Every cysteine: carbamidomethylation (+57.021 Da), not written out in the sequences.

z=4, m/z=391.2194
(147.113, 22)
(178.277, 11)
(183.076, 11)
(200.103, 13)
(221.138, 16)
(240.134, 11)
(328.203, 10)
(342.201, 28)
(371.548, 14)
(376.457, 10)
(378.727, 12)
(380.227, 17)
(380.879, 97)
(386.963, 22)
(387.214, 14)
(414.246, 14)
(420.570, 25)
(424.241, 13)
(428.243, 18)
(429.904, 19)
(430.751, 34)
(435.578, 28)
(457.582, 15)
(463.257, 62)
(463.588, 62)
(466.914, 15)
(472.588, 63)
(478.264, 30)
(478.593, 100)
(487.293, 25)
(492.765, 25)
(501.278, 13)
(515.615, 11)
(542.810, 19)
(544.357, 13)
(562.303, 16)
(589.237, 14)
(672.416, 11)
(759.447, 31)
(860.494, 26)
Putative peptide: RQRLETAERFQK [0.99]
PTMs: none
Molecular formula: C66H112N24O20
Error: +0.0 ppm
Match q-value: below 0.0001
Order taken from the database: R1-R3, L4-E5, T6-A7
Explained peaks: b9+++ = 380.88 | b11+++ = 472.59 | b5++ = 342.20 | b8++ = 492.77 | y1 = 147.11 | prec-NH3++++ = 386.96 | b10+++ = 429.90 | b7++ = 428.24 | b9-NH3++ = 562.30 | b3++ = 221.14 | prec-NH3++++ isotope = 387.21 | b3-NH3 = 424.24
Probably co-isolated: AQITSQQLRK, charge 3, m/z 391.56; its peaks: b2 = 200.10 | y4 = 544.36 | y5 = 672.42 | y6 = 759.45 | y7 = 860.49

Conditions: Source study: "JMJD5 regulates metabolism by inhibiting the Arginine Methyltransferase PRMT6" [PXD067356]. Organisms in this study: Homo sapiens and Mus musculus. Sample conditions: genotype: JMJD5 catalytically dead mutant. The enzyme used for digestion was trypsin. Tandem mass spectra were obtained on Orbitrap Fusion Lumos by means of HCD fragmentation.